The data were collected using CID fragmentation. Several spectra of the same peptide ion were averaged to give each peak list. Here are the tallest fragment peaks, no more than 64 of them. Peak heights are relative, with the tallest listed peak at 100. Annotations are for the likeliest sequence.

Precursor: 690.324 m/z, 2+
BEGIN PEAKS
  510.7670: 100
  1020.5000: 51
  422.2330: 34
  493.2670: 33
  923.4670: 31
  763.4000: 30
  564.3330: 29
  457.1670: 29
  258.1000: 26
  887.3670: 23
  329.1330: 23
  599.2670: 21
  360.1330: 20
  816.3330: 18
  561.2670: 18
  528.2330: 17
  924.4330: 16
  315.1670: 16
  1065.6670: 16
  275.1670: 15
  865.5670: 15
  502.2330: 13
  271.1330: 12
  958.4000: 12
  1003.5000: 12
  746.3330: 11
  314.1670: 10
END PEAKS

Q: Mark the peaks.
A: 275.1670 = y2; 422.2330 = y3; 493.2670 = y4; 564.3330 = y5; 763.4000 = y7; 923.4670 = y8; 1020.5000 = y9; 510.7670 = y9++; 561.2670 = y10++; 816.3330 = b7; 887.3670 = b8; 958.4000 = b9; 1003.5000 = y9-NH3; 502.2330 = y9-NH3++; 271.1330 = int. AQA; 360.1330 = int. C(+57.02)AQ

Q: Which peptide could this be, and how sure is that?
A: E(-18.01)FTPC(+57.02)AQAAFQK - very strong, 99%

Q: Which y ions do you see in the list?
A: y2, y3, y4, y5, y7, y8, y9 and y10.

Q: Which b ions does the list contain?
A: b7, b8 and b9.